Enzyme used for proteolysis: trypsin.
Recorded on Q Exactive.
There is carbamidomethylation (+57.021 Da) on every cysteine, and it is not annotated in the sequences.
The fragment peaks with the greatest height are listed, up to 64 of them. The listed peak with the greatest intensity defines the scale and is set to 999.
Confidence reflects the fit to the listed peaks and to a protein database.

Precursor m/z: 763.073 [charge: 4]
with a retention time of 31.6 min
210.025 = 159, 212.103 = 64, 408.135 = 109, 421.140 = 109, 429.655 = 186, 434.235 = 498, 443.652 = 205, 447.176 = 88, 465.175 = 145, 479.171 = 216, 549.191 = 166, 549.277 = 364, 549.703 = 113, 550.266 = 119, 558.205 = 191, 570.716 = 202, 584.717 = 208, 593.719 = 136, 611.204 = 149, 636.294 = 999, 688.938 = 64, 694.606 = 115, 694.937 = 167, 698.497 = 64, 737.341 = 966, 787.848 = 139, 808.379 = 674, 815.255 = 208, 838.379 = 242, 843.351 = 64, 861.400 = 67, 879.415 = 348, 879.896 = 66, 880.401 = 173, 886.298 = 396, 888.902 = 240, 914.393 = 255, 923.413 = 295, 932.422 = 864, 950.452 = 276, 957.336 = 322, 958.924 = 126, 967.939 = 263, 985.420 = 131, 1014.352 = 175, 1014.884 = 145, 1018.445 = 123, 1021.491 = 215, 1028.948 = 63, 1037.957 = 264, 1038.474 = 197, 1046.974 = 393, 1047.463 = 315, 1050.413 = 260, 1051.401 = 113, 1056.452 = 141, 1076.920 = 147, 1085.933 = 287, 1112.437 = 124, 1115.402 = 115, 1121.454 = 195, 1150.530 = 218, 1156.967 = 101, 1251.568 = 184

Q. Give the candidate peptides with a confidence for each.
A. GDDDHAGM[Oxidation]AAGTASTTGEHTEAAAATSDSTAR, probability 0.99

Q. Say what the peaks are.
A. b8 2+ at 408.14 | y4 at 434.24 | b9 2+ at 443.65 | b10 2+ at 479.17 | b12 2+ at 558.21 | b13-H2O 2+ at 584.72 | b13 2+ at 593.72 | b6 at 611.20 | y6 at 636.29 | y7 at 737.34 | y16 2+ at 787.85 | y8 at 808.38 | b8 at 815.26 | y17 2+ at 838.38 | y9-H2O at 861.40 | y9 at 879.42 | y18-H2O 2+ at 879.90 | b9 at 886.30 | y18 2+ at 888.90 | y19-H2O 2+ at 923.41 | y19 2+ at 932.42 | y10 at 950.45 | b10 at 957.34 | y20-H2O 2+ at 958.92 | y20 2+ at 967.94 | b11 at 1014.35 | b21 2+ at 1014.88 | y11 at 1021.49 | y22-H2O 2+ at 1037.96 | y22 2+ at 1046.97 | b22 2+ at 1050.41 | b12-CH4SO at 1051.40 | b23-H2O 2+ at 1076.92 | b23 2+ at 1085.93 | b24-H2O 2+ at 1112.44 | b12 at 1115.40 | b24 2+ at 1121.45 | y12 at 1150.53 | b25 2+ at 1156.97 | y13 at 1251.57

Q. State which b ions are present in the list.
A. b6, b8, b9, b10, b11, b12, b13, b21, b22, b23, b24 and b25.

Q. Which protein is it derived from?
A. YncI copper-binding domain-containing protein (RAM_00475, A0A9R0NQ68), residues 189 to 220.